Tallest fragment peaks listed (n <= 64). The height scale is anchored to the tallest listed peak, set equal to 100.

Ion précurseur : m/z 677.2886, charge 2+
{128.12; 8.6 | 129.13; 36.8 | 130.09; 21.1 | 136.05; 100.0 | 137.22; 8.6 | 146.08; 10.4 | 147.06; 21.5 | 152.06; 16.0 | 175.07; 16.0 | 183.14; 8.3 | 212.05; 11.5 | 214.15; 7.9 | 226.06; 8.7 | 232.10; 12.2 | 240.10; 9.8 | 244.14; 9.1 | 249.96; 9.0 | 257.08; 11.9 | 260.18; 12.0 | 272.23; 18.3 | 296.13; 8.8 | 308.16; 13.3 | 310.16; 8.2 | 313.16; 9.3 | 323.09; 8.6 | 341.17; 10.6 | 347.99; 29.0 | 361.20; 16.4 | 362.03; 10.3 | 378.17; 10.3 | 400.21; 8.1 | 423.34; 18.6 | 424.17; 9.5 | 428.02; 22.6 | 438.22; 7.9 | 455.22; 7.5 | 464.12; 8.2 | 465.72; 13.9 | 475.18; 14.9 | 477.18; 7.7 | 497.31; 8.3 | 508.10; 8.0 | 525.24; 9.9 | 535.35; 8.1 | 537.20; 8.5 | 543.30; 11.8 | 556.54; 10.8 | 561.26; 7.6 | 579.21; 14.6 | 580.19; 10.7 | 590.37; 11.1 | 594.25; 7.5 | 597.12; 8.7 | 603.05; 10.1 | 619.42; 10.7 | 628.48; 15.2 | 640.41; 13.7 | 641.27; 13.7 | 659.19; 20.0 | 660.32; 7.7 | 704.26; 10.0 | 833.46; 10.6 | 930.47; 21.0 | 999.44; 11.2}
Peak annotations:
mz,ion
147.06,y1 +K
260.18,y2 +I
361.20,y3 +T
475.18,y4 +N
590.37,y5 +D
704.26,y6 +N
833.46,y7 +E
930.47,y8 +P
465.72,y8++
257.08,b2 +QQ
129.13,y1-H2O
999.44,y9-H3PO4
240.10,b2-NH3
628.48,prec-H3PO4++
Proposed sequence: QQS[+79.9663]PENDNTIK
Assignment confidence: firm, 99%
Mods: phosphorylation on S3
Calculated monoisotopic mass: 1352.5609 Da
Backbone bonds with an ion: 9 of 10
Protein's organism: Mus musculus
Precursor neutral mass: 1352.563 Da

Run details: Sample: Mus musculus. Spectra from Orbitrap Fusion Lumos. Fragments were measured at unit resolution, so match them within 0.5 m/z.